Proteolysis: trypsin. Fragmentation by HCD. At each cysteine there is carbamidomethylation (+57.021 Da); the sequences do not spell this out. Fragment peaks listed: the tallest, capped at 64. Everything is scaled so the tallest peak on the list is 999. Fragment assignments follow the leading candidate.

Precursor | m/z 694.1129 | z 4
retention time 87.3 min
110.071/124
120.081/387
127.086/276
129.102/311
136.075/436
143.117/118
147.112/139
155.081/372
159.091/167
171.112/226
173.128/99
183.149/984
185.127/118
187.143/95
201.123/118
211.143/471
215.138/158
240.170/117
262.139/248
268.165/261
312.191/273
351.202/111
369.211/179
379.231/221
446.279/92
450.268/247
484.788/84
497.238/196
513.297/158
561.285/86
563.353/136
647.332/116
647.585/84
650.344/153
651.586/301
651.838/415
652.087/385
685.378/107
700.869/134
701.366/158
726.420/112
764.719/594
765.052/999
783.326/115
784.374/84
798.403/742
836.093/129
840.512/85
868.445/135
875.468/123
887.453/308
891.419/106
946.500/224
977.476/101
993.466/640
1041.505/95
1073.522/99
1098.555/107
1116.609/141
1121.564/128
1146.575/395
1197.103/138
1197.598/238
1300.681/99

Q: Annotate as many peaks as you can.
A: 110.071: imm(H), 120.081: imm(F), 129.102: y1-H2O, 136.075: imm(Y), 143.117: a2, 147.112: y1, 171.112: b2, 240.170: a3, 262.139: y2, 268.165: b3, 312.191: int. PIT, 369.211: int. GPIT, 497.238: y8^2, 561.285: y9^2, 651.586: y21^4, 651.838: y21^4 13C, 652.087: y21^4 13C2, 764.719: y18^3, 765.052: y18^3 13C, 783.326: y6, 798.403: y19^3, 836.093: y20^3, 868.445: y21^3, 887.453: y22^3, 993.466: y8, 1041.505: y16^2, 1121.564: y9, 1146.575: y18^2, 1197.103: y19^2, 1197.598: y19^2 13C

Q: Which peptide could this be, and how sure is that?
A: IGPITPLEFYREHVKPLFNMEDK
Probability correct: 0.99